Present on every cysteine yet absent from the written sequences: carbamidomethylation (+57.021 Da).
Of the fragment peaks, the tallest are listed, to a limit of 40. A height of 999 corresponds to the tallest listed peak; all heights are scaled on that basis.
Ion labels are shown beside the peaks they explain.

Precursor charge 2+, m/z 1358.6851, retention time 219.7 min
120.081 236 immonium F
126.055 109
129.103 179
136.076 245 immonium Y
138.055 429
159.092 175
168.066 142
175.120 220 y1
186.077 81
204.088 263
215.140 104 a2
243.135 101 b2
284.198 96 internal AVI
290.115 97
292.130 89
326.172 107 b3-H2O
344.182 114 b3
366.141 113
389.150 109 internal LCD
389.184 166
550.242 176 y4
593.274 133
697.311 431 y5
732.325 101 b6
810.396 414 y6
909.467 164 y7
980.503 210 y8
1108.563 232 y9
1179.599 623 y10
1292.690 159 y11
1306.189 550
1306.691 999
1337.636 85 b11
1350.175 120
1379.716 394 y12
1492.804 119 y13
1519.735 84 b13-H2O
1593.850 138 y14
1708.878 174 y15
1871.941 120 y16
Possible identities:
#1 LETLCDLYDTLSIAQAVIFCNTR, almost certain, 99%
Molecular formula: C118H190N30O39S2
Theoretical neutral mass: 2715.3248 Da
Precursor mass error: +11.4 ppm
Explained intensity: 58%
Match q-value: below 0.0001
Neutral mass: 2715.356 Da
Order taken from the database: L1-E2, L4-D6, C20-T22

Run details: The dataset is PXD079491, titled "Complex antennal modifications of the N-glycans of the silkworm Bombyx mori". The sample comes from Bombyx mori. Silkworm proteins, HILIC-enriched and trypsin-digested in solution (or gel bands in-gel digested), run on an Ultimate 3000 nano-HPLC with PepMap precolumn and a Q Exactive HF by LC-MS/MS. Conditions of this sample: extract: HILIC glycopeptide enrichment, trypsin in-solution digest. The protein sample was treated with trypsin for digestion. Mass spectrometer: Q Exactive HF. Fragmentation method: HCD.